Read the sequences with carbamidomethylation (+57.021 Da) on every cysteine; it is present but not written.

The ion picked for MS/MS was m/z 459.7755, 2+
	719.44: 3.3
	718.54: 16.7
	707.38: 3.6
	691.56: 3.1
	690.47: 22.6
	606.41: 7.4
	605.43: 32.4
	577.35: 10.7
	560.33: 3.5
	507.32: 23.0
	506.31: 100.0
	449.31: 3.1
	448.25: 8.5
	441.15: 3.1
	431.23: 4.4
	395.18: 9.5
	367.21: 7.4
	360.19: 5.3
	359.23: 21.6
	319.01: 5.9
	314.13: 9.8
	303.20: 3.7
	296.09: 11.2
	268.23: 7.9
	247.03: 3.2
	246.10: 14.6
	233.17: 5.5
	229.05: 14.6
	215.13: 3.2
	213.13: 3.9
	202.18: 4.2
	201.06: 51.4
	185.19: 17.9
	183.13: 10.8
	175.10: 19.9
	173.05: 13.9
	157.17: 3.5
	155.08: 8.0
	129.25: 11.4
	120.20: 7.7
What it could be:
  EALVFIAR (confidence 0.99)
Mods: none; Calculated monoisotopic mass: 917.5335 Da; Error: +3.3 ppm; Bonds covered: 6 of 7; Measured neutral mass: 917.536 Da
Interpreted peaks:
ion	m/z
y1	175.10
y2	246.10
y3	359.23
y4	506.31
y5	605.43
y5 2+	303.20
y6	718.54
b2	201.06
b3	314.13
b5	560.33
y1-H2O	157.17
y2-NH3	229.05
b2-H2O	183.13
b3-H2O	296.09
b4-H2O	395.18
a2	173.05
F immonium	120.20
y3 M+1	360.19
y4 M+1	507.32
y5 M+1	606.41
y6 M+1	719.44

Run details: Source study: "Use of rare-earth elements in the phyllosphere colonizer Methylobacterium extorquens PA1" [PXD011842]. Biological source: Methylorubrum extorquens PA1. Experimental condition: strain: PA1; material: bacterial cells. Proteolysis was carried out with trypsin. Instrument and fragmentation method: Orbitrap Fusion, HCD. The fragment scans are low resolution (about ±0.5 m/z).